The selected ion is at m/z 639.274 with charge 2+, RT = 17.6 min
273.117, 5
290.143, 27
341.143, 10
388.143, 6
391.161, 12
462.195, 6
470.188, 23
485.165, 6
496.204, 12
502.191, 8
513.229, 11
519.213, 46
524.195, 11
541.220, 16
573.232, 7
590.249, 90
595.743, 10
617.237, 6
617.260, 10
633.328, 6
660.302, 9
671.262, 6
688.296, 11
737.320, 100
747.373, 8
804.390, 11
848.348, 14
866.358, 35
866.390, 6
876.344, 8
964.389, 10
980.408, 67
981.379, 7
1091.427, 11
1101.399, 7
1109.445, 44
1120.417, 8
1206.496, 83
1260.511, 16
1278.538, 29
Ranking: {"APENEFAGGDDR": "99%"}
Molecular formula: C52H76N16O22
Monoisotopic mass: 1276.5320 Da
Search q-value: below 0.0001
Neutral mass: 1276.533 Da
Order not shown by the fragments: G9-D10, D11-R12
Ion assignments:
  273.117 y2-NH3
  290.143 y2
  341.143 internal-PEN
  388.143 y3-NH3
  391.161 internal-NEF
  462.195 y4
  470.188 internal-PENE
  502.191 y5-NH3
  513.229 a5
  519.213 y5
  524.195 b5-NH3
  541.220 b5
  573.232 y6-NH3
  590.249 y6
  671.262 b6-NH3
  688.296 b6
  737.320 y7
  848.348 y8-H2O
  866.358 y8
  980.408 y9
  1091.427 y10-H2O
  1109.445 y10
  1206.496 y11

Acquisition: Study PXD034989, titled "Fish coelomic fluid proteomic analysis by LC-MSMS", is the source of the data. Peptides were generated by digestion with trypsin. Instrument = timsTOF Pro.